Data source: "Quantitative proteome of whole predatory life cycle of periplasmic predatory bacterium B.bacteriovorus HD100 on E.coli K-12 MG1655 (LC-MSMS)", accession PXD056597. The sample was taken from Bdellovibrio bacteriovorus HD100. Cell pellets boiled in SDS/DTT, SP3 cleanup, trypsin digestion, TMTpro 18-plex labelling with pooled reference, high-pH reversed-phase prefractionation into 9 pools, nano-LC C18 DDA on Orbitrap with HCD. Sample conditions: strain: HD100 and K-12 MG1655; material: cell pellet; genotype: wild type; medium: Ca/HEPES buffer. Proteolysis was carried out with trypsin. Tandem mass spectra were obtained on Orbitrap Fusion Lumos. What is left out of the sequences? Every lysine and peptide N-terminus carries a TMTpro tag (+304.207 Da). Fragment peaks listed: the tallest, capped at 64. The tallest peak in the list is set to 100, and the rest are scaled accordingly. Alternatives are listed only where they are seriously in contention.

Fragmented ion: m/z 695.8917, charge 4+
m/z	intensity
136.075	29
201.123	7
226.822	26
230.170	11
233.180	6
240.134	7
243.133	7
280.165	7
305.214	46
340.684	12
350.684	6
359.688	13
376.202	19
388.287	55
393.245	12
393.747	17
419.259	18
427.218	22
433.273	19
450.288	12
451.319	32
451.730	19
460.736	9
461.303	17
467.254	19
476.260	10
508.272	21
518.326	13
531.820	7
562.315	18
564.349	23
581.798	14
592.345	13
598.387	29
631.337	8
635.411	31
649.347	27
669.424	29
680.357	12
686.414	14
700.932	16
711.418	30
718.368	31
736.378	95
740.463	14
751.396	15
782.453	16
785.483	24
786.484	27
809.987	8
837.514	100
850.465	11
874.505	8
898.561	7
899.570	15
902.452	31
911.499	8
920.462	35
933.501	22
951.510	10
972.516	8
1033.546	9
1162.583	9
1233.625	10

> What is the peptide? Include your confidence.
QESSPSLEAFMKPAAFK [0.99]

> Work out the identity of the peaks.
{"837.514": "y5+", "736.378": "b4+", "305.214": "tag ion", "920.462": "b6+", "451.319": "y1+", "902.452": "b6-H2O+", "635.411": "y6++", "718.368": "b4-H2O+", "711.418": "FMK internal", "598.387": "y2+", "669.424": "y3+", "649.347": "b3+", "564.349": "MK internal", "427.218": "PSLE internal", "433.273": "b1+", "419.259": "y5++", "562.315": "b2+", "700.932": "y7++", "782.453": "AFMK internal", "740.463": "y4+", "1233.625": "b9+", "1033.546": "b7+", "1162.583": "b8+", "809.987": "y9++", "972.516": "b12++", "631.337": "b3-H2O+", "874.505": "y10++", "243.133": "LE internal", "240.134": "PAA internal", "201.123": "SL internal"}

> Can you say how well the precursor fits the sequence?
Theoretical m/z 695.8923; mass error -0.8 ppm.

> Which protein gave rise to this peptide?
Uncharacterized protein (Bd2871, Q6MJB0), residues 76 to 92.

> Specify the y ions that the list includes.
y1, y2, y3, y4, y5, y6, y7, y9 and y10.

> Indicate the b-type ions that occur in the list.
b1, b2, b3, b4, b6, b7, b8, b9 and b12.